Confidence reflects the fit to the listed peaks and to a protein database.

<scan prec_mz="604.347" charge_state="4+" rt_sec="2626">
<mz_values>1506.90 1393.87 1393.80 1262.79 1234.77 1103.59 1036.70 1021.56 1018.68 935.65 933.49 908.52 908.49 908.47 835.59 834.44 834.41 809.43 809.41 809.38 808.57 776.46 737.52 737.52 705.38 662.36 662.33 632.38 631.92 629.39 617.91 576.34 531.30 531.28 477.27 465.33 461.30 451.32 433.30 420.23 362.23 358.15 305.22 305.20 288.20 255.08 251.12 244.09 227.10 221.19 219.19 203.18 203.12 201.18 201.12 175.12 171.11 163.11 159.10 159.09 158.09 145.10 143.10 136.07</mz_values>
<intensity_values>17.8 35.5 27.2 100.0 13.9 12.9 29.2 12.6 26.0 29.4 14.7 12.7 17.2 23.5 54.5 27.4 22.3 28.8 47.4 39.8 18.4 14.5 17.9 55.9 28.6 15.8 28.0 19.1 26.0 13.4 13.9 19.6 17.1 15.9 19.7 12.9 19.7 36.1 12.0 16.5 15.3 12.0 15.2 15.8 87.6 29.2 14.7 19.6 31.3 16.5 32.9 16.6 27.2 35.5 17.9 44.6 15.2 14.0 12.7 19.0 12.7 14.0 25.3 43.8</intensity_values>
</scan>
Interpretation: [iTRAQ8plex]-K[iTRAQ8plex]VVTPEMLVFMQDLR - 0.99
Modifications: an iTRAQ 8-plex tag on the N-terminus and an iTRAQ 8-plex tag on K1; Calculated mass: 2413.3687 Da; Explained intensity: 33%; Bonds covered: 11 of 14; Residues whose order the peaks leave open: P5-E6, Q12-D13
Identified fragments: [(158.09, "y1-NH3"), (175.12, "y1"), (288.20, "y2"), (531.28, "y4"), (662.33, "y5"), (737.52, "b1"), (809.41, "y6"), (908.47, "y7"), (935.65, "b3"), (1018.68, "b4-H2O"), (1021.56, "y8"), (1036.70, "b4"), (1262.79, "b6"), (1506.90, "b8")]

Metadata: The sample derives from Arachis hypogaea. The sample: run type: fraction series; material: shell; extract: high-pH reversed-phase peptide fraction; itraq channels: mixed treatment conditions. Enzyme used for proteolysis: trypsin. Data were collected on TripleTOF 5600.